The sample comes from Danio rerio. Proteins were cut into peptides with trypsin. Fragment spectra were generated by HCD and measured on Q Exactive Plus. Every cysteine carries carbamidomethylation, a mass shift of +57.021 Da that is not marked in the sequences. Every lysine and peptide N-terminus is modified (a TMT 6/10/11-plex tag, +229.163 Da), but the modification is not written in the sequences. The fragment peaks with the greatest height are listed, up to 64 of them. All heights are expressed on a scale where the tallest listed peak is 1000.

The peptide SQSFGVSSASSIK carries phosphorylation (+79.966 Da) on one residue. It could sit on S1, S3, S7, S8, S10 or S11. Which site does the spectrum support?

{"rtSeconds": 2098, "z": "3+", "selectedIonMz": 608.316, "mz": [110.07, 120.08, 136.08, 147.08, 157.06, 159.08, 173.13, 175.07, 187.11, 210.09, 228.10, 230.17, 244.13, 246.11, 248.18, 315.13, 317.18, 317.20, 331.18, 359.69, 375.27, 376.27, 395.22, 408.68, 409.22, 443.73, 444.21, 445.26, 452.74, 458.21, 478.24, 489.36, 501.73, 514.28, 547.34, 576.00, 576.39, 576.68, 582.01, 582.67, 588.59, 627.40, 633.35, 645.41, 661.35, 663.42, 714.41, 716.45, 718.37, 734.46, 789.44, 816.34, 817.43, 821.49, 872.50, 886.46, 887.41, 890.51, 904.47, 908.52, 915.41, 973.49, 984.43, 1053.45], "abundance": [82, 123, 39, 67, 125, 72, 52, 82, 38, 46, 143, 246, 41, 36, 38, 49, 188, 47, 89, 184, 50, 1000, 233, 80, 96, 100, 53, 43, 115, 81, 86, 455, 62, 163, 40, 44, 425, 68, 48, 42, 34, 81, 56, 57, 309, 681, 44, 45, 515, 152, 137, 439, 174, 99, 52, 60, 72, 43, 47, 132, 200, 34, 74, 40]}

b1 at 317.20 and b2 at 445.26 will fit S3 but will not fit S1. It is S3, and not S7, that fits b5 at 816.34, y7 at 908.52 and b6 at 915.41. Placement on S3 fits b5 at 816.34, y7 at 908.52 and b6 at 915.41; placement on S8 does not. Result: site S3, SQS(ph)FGVSSASSIK.

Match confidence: 99%
Fragment ions: [(120.08, "Imm-F"), (147.08, "int(SS-CO)"), (157.06, "int(SS-H2O)"), (159.08, "int(SA)"), (175.07, "int(SS)"), (187.11, "int(VS)"), (228.10, "int(SSA-H2O)"), (230.17, "tag ion"), (244.13, "int(GVS)"), (246.11, "int(SSA)"), (317.20, "b1"), (376.27, "y1"), (445.26, "b2"), (489.36, "y2"), (514.28, "b3-H3PO4"), (576.39, "y3"), (645.41, "y4-H2O"), (661.35, "b4-H3PO4"), (663.42, "y4"), (716.45, "y5-H2O"), (718.37, "b5-H3PO4"), (734.46, "y5"), (816.34, "b5"), (817.43, "b6-H3PO4"), (821.49, "y6"), (887.41, "a6"), (890.51, "y7-H2O"), (904.47, "b7-H3PO4"), (908.52, "y7"), (915.41, "b6"), (984.43, "b7-H2O")]